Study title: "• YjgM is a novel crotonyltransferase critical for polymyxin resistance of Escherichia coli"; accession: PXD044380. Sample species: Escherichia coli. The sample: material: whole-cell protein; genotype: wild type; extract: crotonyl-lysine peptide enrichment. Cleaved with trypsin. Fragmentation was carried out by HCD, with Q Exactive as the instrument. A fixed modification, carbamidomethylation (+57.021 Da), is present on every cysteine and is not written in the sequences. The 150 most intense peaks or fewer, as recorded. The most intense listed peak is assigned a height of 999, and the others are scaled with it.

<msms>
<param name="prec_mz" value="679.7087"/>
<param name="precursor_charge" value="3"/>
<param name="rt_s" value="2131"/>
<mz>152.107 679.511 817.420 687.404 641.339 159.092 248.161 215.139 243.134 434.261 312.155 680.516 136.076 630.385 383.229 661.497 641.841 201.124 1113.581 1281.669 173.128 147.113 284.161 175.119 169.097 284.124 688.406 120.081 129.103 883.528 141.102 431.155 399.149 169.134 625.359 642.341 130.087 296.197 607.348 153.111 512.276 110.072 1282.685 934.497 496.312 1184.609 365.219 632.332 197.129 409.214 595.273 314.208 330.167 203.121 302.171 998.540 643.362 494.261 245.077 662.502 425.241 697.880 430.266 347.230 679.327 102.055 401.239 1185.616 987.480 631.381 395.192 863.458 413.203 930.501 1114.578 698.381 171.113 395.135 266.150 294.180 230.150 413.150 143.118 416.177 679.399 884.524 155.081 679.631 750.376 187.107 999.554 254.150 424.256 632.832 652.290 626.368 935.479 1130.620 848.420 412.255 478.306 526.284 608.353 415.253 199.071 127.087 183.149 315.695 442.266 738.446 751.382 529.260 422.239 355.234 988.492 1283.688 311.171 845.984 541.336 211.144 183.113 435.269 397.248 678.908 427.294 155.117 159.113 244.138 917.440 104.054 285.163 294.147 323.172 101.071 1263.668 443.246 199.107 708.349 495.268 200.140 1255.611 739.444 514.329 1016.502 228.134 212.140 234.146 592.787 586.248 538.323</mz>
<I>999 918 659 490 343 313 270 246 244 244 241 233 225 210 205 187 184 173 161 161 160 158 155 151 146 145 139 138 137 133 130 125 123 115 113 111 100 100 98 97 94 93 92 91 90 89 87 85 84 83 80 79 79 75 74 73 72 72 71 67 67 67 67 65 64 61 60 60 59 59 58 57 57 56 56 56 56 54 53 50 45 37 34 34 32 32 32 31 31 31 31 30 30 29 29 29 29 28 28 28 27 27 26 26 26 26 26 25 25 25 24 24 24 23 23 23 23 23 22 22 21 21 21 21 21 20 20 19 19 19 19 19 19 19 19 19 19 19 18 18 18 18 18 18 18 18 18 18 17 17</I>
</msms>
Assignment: LESITVLPADDK(+68.03)GPVSVTK
Posterior probability: 99%
Other possibilities: n/a
PTMs: crotonylation on K12
Molecular formula: C91H153N21O31
Calculated mass: 2036.1041 Da
Mass error: +0.1 ppm
Intensity explained: 43%
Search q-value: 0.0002
Source protein: Valine--tRNA ligase (valS, Q8XCB3)
Protein positions: 850-868
Organism: Escherichia coli
Neutral mass: 2036.104 Da
Order not shown by the fragments: L1-E2, T5-V6, P14-V15
Fragment matches: y1 (147.113); y2 (248.161); y3 (347.230); y4 (434.261); y6 (630.385); y6++ (315.695); y7 (687.404); y8 (883.528); y8++ (442.266); y10 (1113.581); y11 (1184.609); y12 (1281.669); y12++ (641.339); y13++ (697.880); b2 (243.134); b3 (330.167); b4 (443.246); b6 (643.362); y1-H2O (129.103); y1-NH3 (130.087); y2-H2O (230.150); y12-H2O (1263.668); y12-H2O++ (632.332); b3-H2O (312.155); b4-H2O (425.241); b5-H2O (526.284); b6-H2O (625.359); b7-H2O (738.446); a2 (215.139); a3 (302.171); a4 (415.253); internal GPV (254.150); internal PVS-H2O (266.150); internal PAD (284.124); internal PVS (284.161); internal ITV-H2O (296.197); internal ITV (314.208); internal PVSV (383.229); internal PADD (399.149); internal SITV (401.239); internal ITVL (427.294); internal PADDK(+68.03) (595.273); internal PADDK(+68.03)G (652.290); E immonium (102.055); b2 iso1 (244.138); internal PVS iso1 (285.163); y4 iso1 (435.269); b6-H2O iso1 (626.368); y12-H2O++ iso1 (632.832); y12++ iso1 (641.841); y12++ iso2 (642.341); y7 iso1 (688.406); y13++ iso1 (698.381); b7-H2O iso1 (739.444); y8 iso1 (884.524); y10 iso1 (1114.578); y11 iso1 (1185.616)